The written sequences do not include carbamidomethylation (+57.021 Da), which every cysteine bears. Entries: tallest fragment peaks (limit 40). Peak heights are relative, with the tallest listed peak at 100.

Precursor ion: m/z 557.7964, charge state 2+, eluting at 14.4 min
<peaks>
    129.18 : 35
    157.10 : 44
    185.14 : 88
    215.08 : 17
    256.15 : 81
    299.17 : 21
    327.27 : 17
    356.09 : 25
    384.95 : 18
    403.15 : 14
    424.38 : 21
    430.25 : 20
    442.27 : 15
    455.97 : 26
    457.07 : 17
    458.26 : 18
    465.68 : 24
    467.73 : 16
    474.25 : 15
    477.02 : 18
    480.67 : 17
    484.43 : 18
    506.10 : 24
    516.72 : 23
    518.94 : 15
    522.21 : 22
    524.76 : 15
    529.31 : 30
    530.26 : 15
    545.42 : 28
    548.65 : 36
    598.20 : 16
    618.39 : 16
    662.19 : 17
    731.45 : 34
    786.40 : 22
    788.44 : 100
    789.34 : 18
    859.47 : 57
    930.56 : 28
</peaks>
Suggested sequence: LAAAGGEANAAAK
ID confidence: 99%
PTMs: none; Precursor mass error: +0.4 ppm; Matched intensity: 59%; Bonds covered: 6 of 12; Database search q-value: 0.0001; Observed mass: 1113.578 Da; Order not fixed by the main ion series: L1-A2, G6-E7, N9-K13
Explained peaks: y1-H2O 129.18; a2 157.10; b2 185.14; b3 256.15; a4 299.17; b4 327.27; y10++ 430.25; y11++ 465.68; y5 474.25; y6 545.42; parent-H2O++ 548.65; y8 731.45; y9 788.44; y9 isotope 789.34; y10 859.47; y11 930.56

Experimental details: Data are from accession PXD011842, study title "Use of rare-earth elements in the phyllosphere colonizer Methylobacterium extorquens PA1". Sample source (organism): Methylorubrum extorquens PA1. Sample conditions: strain: PA1; material: bacterial cells; setting: in planta (Arabidopsis thaliana phyllosphere). The digest was prepared with trypsin. Measured on Orbitrap Fusion (HCD). Fragments were measured at unit resolution, so match them within 0.5 m/z.